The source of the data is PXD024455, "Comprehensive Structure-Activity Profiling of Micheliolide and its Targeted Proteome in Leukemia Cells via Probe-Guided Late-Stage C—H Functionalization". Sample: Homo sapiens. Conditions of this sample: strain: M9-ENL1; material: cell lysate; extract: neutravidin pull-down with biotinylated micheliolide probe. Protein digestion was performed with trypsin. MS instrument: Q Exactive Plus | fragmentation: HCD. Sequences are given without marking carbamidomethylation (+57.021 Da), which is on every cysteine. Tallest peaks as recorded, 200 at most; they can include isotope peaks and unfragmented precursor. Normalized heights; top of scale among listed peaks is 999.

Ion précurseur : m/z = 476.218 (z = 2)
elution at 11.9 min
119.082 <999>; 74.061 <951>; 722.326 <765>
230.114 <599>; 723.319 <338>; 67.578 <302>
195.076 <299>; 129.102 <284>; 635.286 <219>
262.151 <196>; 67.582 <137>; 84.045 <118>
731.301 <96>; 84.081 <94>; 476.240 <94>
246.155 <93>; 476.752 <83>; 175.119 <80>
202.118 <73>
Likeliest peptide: TQSTCQAR (secure)
Modifications: only the fixed ones | Formula: C35H62N14O15S | Calculated monoisotopic mass: 950.4240 Da | Share of listed intensity explained: 50% | Backbone bonds with an ion: 4 of 7 | Protein's organism: Homo sapiens | Precursor neutral mass: 950.421 Da | Order not shown by the fragments: T1-Q2, T4-Q6
Fragment ions: 175.12 y1, 246.16 y2, 635.29 y5, 722.33 y6, 230.11 b2, 74.06 a1, 202.12 a2, 84.05 imm. Q-17